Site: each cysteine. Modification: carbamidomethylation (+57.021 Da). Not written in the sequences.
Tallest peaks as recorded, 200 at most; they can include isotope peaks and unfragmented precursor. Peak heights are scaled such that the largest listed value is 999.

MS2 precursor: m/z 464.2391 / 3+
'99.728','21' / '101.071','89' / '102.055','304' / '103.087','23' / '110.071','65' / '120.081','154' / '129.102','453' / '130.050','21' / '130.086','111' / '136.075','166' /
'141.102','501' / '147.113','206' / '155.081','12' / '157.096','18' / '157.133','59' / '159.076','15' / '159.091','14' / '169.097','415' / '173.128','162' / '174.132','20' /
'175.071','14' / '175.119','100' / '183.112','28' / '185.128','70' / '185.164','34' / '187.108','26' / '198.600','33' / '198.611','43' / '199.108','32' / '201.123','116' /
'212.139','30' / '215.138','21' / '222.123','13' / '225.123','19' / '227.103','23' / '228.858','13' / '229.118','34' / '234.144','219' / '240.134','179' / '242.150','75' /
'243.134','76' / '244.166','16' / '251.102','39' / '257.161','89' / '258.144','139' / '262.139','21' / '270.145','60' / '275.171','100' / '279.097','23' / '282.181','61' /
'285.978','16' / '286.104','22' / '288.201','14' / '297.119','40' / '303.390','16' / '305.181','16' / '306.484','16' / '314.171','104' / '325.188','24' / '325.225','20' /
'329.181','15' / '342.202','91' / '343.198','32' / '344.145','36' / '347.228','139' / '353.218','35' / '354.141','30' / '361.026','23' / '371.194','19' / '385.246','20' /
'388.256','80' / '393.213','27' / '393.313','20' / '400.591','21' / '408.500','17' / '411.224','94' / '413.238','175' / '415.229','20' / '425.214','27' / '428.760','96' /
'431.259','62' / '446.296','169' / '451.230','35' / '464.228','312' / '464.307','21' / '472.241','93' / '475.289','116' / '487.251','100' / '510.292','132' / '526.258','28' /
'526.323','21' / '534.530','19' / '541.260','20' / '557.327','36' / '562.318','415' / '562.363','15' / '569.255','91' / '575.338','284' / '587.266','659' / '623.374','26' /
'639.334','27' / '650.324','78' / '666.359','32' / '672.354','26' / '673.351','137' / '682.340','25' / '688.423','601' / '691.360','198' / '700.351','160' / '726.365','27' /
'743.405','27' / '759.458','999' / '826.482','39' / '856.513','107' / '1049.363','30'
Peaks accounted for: 147.11 y1, 275.17 y2, 388.26 y3, 475.29 y4, 562.32 y5, 691.36 y6, 343.20 b3, 472.24 b4, 587.27 b5, 700.35 b6, 129.10 y1-H2O, 130.09 y1-NH3, 257.16 y2-H2O, 258.14 y2-NH3, 673.35 y6-H2O, 451.23 y8-H2O++, 227.10 b2-NH3, 325.19 b3-H2O, 569.26 b5-H2O, 682.34 b6-H2O, 672.35 a6, 329.18 int. SLQ, 344.15 int. DVE, 101.07 imm Q, 102.06 imm E
Potential peptides:
#1 KDVEDLESSLQK, probability 99%
Elemental formula: C58H99N15O24
Theoretical neutral mass: 1389.6987 Da
Precursor error: -2.3 ppm
Cleavages seen: 9 of 11
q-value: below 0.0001
Neutral mass: 1389.695 Da
Residues whose order the peaks leave open: K1-V3
Another precursor seems to contribute: APAIEVISK [z=2] - 169.10 b2, 234.14 y2, 240.13 b3, 347.23 y3, 353.22 b4, 446.30 y4, 575.34 y5, 688.42 y6, 759.46 y7, 856.51 y8

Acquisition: Sample: Schistosoma mansoni. Sample details: material: esophageal fragment of adult worm; time: adult, 45 days after mouse infection. Enzyme used for proteolysis: trypsin. What were the spectra measured on? Q Exactive HF.